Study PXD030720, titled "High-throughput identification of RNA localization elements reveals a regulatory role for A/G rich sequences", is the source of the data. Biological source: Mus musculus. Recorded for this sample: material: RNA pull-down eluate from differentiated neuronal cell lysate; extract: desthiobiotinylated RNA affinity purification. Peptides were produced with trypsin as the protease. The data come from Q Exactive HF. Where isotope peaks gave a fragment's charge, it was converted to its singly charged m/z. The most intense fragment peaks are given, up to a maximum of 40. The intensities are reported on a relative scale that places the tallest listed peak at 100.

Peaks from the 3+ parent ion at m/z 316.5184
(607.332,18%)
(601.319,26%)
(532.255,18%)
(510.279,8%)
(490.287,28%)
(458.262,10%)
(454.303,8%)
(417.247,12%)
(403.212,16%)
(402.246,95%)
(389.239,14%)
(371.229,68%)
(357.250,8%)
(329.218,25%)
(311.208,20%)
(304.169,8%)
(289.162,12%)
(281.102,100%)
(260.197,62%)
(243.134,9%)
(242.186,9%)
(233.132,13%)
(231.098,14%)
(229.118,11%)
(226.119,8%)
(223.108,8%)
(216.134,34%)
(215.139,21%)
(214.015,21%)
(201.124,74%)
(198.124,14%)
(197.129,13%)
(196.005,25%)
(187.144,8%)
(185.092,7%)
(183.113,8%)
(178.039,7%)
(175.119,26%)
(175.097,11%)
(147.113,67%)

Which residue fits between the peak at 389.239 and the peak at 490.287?
The step is 101.048; threonine (T) has residue mass 101.048 and matches it.

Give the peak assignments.
y1 147.113
y2 260.197
y3 389.239
y4 490.287
b2 216.134
b3 329.218
b4 458.262
y2-H2O 242.186
y3-H2O 371.229
y5-H2O 601.319
b2-H2O 198.124
b3-H2O 311.208

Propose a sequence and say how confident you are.
SKIETELK, probability 0.99

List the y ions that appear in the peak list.
y1, y2, y3 and y4.

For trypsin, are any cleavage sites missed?
1: after K2.